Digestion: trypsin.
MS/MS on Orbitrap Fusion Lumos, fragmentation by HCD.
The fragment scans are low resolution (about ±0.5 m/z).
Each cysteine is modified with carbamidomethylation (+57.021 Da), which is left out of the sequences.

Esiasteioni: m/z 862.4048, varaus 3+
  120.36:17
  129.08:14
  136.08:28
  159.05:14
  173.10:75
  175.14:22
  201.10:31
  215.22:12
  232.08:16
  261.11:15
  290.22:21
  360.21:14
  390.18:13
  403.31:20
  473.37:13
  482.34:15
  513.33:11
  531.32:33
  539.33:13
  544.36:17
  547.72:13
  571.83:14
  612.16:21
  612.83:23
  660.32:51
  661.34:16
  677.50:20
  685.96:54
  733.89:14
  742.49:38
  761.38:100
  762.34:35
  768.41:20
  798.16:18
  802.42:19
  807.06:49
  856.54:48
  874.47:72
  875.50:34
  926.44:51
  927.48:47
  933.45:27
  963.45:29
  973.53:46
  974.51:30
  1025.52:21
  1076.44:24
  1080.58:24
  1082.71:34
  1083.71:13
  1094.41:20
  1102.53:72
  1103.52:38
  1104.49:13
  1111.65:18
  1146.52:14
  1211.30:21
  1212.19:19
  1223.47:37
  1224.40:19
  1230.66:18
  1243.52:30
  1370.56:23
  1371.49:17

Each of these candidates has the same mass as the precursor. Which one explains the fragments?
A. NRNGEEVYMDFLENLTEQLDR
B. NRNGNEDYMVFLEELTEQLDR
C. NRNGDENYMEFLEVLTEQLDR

The answer is C.

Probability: 99%
Explained peaks:
ion	m/z
y1+	175.14
y2+	290.22
y3+	403.31
y4+	531.32
y5+	660.32
y6+	761.38
y7+	874.47
y8+	973.53
y9+	1102.53
b8++	482.34
b9+	1094.41
b9++	547.72
b10+	1223.47
b10++	612.16
b11+	1370.56
b11++	685.96
b12++	742.49
b13++	807.06
y4-H2O+	513.33
b9-H2O+	1076.44
b8+ or b16++	963.45
immonium Y	136.08
y5+ 13C	661.34
y6+ 13C	762.34
y7+ 13C	875.50
y8+ 13C	974.51
y9+ 13C	1103.52
b10+ 13C	1224.40
b11+ 13C	1371.49